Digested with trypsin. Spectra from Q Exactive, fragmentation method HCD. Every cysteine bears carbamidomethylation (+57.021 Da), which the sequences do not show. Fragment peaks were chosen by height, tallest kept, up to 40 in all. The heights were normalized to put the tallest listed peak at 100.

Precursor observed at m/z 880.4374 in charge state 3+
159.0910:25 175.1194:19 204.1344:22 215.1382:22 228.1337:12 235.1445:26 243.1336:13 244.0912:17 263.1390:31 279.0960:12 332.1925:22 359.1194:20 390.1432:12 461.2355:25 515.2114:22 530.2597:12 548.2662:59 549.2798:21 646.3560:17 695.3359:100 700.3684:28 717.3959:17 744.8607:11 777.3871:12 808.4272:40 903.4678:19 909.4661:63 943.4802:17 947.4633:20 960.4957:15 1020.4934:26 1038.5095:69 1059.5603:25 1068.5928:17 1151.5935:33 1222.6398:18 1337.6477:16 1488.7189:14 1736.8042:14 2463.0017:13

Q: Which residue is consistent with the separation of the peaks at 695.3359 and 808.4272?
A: The spacing of 113.0913 matches leucine or isoleucine (L/I), whose residue mass is 113.0841.

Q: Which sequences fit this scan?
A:
1. VYVGNLAWGVDQDALETLFSEQGK (99%)

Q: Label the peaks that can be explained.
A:
159.0910,imm(W)
204.1344,y2
215.1382,int TL
228.1337,int NL
235.1445,a2
243.1336,int LE
244.0912,int DQ
263.1390,b2
332.1925,y3
359.1194,int DQD
461.2355,y4
530.2597,y5-H2O
548.2662,y5
646.3560,b6
695.3359,y6
700.3684,b7-NH3
717.3959,b7
808.4272,y7
903.4678,b8
909.4661,y8
960.4957,b9
1020.4934,y9-H2O
1038.5095,y9
1059.5603,b10
1151.5935,y10
1222.6398,y11
1337.6477,y12
1488.7189,b14

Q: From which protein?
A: 29 kDa ribonucleoprotein A, chloroplastic (Q08935, Nicotiana sylvestris), residues 190 to 213; number of other genes with the same peptide: 1.